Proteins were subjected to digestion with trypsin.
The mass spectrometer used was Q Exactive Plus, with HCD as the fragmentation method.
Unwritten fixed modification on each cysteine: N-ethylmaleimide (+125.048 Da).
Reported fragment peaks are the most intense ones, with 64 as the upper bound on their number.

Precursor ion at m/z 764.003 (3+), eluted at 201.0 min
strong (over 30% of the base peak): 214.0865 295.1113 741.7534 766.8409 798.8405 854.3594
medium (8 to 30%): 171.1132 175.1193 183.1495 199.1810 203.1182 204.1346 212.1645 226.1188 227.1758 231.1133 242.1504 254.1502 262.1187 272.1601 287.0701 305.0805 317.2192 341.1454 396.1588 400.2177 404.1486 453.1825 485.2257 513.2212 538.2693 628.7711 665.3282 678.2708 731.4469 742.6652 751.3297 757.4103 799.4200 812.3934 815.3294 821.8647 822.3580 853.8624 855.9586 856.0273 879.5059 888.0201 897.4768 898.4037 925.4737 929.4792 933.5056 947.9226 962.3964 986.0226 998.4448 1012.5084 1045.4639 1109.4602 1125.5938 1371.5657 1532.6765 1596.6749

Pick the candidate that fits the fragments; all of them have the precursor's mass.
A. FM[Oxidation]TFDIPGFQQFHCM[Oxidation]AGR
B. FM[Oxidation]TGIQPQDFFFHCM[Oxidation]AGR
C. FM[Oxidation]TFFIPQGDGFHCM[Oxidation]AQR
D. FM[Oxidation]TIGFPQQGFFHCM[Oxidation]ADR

FM[Oxidation]TGIQPQDFFFHCM[Oxidation]AGR, labeled B.

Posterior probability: 0.99
Peak identities: 798.84 [y12++]; 854.36 [y13-NH3++]; 295.11 [b2+]; 766.84 [y12-CH4SO++]; 1596.67 [y12+]; 998.44 [y16++]; 175.12 [y1+]; 853.86 [y13-H2O++]; 1532.68 [y12-CH4SO+]; 815.33 [y6+]; 962.40 [y7+]; 254.15 [internal TGI-H2O]; 1371.57 [y10+]; 341.15 [internal PQD]; 231.11 [b2-CH4SO+]; 272.16 [internal TGI]; 1109.46 [y8+]; 678.27 [y5+]; 1045.46 [y8-CH4SO+]; 947.92 [y15++]; 396.16 [b3+]; 400.22 [internal TGIQ]; 628.77 [y9++]; 453.18 [b4+]; 742.67 [parent-CH4SO+++]; 751.33 [y6-CH4SO+]; 898.40 [y7-CH4SO+]